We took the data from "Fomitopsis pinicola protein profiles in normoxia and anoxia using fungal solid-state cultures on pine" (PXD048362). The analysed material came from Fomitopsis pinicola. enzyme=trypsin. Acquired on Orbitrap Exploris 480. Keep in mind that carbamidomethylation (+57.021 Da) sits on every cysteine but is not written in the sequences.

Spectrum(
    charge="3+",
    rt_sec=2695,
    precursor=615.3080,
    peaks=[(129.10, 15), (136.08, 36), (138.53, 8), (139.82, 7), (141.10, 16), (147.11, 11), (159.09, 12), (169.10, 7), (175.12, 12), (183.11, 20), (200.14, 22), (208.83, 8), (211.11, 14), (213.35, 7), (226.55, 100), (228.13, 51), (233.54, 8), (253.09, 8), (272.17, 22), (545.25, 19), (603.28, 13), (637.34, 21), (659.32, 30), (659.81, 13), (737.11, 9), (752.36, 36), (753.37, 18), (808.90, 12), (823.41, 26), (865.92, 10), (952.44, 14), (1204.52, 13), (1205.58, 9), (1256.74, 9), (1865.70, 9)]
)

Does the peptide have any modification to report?
No, none to report.

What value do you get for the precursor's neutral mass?
First m/z − 1.00728, then × 3: 1842.902 Da.

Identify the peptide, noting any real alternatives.
1) LNIWLDHEADGNKYR - confident, 99%

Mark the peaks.
136.08 = Y immonium; 159.09 = W immonium; 175.12 = y1; 200.14 = a2; 211.11 = b2-NH3; 228.13 = b2; 253.09 = DH internal; 545.25 = y9²⁺; 637.34 = y5; 659.32 = y11²⁺; 752.36 = y6; 808.90 = y13²⁺; 823.41 = y7; 865.92 = y14²⁺; 952.44 = y8; 1204.52 = y10